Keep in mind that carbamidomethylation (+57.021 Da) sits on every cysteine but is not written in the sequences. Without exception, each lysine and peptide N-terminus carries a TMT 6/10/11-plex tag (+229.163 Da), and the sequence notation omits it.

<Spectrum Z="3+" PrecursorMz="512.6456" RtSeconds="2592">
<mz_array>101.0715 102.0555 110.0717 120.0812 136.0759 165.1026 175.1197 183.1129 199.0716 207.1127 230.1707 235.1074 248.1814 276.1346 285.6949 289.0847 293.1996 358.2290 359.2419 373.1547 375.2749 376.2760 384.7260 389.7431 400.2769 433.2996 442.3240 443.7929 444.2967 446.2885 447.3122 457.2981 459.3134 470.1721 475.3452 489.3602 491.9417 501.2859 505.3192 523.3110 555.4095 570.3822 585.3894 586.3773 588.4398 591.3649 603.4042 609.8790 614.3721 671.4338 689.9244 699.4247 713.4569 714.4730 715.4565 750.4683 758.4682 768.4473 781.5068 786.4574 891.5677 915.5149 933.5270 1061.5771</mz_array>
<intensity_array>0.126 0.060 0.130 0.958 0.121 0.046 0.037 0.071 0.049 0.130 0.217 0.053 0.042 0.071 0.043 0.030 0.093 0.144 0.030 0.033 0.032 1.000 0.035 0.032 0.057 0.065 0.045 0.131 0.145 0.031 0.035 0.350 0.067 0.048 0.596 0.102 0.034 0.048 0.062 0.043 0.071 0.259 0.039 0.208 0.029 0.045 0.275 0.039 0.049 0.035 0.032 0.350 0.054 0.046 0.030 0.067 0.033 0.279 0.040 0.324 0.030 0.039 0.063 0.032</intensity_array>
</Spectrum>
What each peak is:
376.2760 y1
475.3452 y2
603.4042 y3
750.4683 y4
358.2290 b1
457.2981 b2
570.3822 b3
699.4247 b4
786.4574 b5
933.5270 b6
1061.5771 b7
585.3894 y3-H2O
586.3773 y3-NH3
768.4473 b5-H2O
915.5149 b6-H2O
671.4338 a4
207.1127 int(SF-CO)
235.1074 int(SF)
276.1346 int(FQ)
101.0715 immonium Q
102.0555 immonium E
120.0812 immonium F
230.1707 intact tag
Rank 1: QVLESFQVK
Assignment confidence: secure
Calculated mass: 1534.9125 Da | Share of listed intensity explained: 72% | Cleavages seen: 8 of 8

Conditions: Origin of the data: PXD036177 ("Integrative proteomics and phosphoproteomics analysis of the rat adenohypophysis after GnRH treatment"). Species: Rattus norvegicus. The sample: material: adenohypophysis; multiplexed conditions: negative control and GnRH (gonadorelin) treated. The digest was prepared with trypsin. Instrument = Q Exactive HF; fragmentation = HCD.